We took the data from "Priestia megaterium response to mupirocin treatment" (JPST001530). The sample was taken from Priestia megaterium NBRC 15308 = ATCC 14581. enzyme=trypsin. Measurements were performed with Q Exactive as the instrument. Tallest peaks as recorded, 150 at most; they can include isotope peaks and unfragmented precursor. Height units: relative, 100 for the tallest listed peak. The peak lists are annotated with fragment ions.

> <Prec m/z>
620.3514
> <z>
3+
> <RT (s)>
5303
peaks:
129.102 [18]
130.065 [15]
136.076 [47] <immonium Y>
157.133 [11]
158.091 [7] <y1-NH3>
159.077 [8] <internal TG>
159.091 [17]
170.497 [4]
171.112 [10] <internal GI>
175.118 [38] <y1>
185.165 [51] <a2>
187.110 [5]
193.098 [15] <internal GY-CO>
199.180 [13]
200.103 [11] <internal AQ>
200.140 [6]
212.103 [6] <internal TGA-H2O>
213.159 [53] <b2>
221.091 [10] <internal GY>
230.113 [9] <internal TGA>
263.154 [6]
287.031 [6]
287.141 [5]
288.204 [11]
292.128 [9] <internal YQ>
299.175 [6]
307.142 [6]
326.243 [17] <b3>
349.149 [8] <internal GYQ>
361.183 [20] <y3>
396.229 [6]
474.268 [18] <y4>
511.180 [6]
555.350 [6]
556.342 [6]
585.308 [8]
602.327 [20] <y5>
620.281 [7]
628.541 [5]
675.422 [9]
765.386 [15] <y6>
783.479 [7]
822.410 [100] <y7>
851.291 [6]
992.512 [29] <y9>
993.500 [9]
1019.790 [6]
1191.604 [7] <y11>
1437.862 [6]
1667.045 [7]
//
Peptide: IVLITGAAQGIGYQIGER, probability 0.99
Calculated mass: 1858.0312 Da
Mass error: +0.6 ppm
Cleavages seen: 10 of 17
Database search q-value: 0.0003
From protein: glucose 1-dehydrogenase [NAD(P)(+)] (BG04_4521, A0A0B6AXU1)
Location: 6-23
Protein's organism: Priestia megaterium
Neutral mass: 1858.032 Da
Residues whose order the peaks leave open: I1-V2, I4-A7, A8-Q9, G10-I11, G16-E17